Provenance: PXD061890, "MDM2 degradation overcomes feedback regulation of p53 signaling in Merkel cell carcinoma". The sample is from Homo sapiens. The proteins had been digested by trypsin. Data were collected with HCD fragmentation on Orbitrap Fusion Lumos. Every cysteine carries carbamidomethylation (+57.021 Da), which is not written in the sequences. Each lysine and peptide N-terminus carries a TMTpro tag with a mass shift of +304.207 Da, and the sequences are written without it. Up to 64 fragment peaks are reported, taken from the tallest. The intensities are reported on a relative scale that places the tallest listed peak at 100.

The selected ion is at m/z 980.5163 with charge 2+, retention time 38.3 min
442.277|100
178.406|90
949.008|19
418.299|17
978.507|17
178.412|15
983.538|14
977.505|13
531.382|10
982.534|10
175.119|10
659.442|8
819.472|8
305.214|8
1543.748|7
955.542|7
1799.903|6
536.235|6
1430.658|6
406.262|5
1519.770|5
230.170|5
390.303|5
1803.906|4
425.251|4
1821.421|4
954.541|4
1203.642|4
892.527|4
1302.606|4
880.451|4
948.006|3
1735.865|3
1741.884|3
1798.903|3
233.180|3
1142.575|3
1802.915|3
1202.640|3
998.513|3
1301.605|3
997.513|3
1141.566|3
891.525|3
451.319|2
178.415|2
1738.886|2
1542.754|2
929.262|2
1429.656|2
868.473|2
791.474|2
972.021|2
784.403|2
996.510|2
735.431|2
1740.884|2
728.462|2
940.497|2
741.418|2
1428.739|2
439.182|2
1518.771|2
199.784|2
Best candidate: no confident match
Measured neutral mass: 1959.018 Da